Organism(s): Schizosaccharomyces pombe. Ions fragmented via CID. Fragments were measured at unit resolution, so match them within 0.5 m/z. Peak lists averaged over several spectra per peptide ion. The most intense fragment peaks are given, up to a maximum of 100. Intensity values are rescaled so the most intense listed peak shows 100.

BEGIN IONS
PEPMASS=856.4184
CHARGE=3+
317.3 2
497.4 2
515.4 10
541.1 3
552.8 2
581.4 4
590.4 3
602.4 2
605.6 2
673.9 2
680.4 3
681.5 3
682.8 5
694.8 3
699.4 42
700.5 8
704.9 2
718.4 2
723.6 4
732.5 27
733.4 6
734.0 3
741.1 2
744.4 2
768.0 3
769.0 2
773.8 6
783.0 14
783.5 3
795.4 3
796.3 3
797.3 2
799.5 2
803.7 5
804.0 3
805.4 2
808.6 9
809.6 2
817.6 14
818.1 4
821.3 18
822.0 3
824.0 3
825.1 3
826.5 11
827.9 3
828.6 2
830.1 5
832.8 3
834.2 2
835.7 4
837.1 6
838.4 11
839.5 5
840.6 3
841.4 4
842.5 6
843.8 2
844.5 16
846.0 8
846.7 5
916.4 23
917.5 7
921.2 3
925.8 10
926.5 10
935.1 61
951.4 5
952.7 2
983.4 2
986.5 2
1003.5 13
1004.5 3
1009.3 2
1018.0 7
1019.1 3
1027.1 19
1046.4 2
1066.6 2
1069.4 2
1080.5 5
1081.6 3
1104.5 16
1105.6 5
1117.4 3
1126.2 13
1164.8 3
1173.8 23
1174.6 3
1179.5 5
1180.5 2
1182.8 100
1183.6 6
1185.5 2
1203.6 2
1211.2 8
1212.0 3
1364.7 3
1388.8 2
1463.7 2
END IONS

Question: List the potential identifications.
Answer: HGSAVEVDGVEVGQVTSGC(cam)PSPTLGK
Chance of being right: 0.99

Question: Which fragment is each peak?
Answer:
| m/z | ion |
|---|---|
| 1182.8 | b24^2 |
| 935.1 | b19^2 |
| 699.4 | y7 |
| 732.5 | b15^2 |
| 916.4 | y9 |
| 1173.8 | b24-18^2 |
| 1027.1 | b21^2 |
| 1104.5 | y11 |
| 783.0 | b16^2 |
| 817.6 | b17-18^2 |
| 1126.2 | b23^2 |
| 1003.5 | y10 |
| 826.5 | b17^2 |
| 925.8 | b19-18^2 |
| 515.4 | y5 |
| 808.6 | y16^2 |
| 1211.2 | b25^2 |
| 700.5 | y7 M+1 |
| 917.5 | y9 M+1 |
| 682.8 | b14^2 |
| 951.4 | b10 |
| 1105.6 | y11 M+1 |
| 1179.5 | b12 |
| 1080.5 | b11 |
| 841.4 | y8-18 |
| 1004.5 | y10 M+1 |
| 795.4 | b8 |
| 680.4 | b7 |
| 694.8 | y14^2 |
| 1364.7 | b14 |
| 1081.6 | b11 M+1 |
| 1463.7 | b15 |
| 986.5 | y10-17 |
| 1203.6 | y12 |
| 983.4 | b20^2 |
| 1180.5 | b12 M+1 |

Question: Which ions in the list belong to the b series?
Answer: b7, b8, b10, b11, b12, b14, b15, b16, b17, b19, b20, b21, b23, b24 and b25.

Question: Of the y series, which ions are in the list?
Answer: y5, y7, y9, y10, y11, y12, y14 and y16.

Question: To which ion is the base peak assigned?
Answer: The peak at m/z 1182.8 comes from b24^2, that is, the first 24 residues (HGSAVEVDGVEVGQVTSGCPSPTL), charge 2+.

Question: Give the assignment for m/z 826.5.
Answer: The ion b17^2 gives the peak at m/z 826.5; it corresponds to the first 17 residues (HGSAVEVDGVEVGQVTS), charge 2+.